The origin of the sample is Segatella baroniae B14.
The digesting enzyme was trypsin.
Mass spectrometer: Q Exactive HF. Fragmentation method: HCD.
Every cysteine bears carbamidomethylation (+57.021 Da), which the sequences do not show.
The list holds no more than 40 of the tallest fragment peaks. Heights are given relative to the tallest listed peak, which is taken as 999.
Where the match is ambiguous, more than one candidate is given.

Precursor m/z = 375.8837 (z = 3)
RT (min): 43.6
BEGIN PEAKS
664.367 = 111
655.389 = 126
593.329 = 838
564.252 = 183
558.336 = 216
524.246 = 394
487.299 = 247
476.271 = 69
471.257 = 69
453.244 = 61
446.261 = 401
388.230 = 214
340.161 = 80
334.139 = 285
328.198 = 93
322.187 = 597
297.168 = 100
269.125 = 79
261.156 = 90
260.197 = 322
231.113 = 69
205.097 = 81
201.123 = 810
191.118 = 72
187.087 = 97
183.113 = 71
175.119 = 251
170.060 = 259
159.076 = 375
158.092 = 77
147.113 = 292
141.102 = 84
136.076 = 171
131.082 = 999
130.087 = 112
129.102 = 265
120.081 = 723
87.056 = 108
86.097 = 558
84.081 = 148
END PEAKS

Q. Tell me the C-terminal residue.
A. R, arginine.

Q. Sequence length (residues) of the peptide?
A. Number of residues: 11.

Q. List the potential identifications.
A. INATAPAVNVR (very high, 99%)

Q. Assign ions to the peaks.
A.
immonium L/I: 86.097
immonium N: 87.056
y1-17: 158.092
y1: 175.119
y6^2+: 328.198
y3: 388.230
b5-18: 453.244
b5: 471.257
y4: 487.299
y5: 558.336
y6: 655.389

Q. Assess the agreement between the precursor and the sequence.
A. The expected m/z is 375.8840, making the error -0.8 ppm.

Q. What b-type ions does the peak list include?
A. b5.

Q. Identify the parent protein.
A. Small heat shock protein (hsp20, D8DTJ5), residues 30 to 40.

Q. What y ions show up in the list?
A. y1, y3, y4, y5 and y6.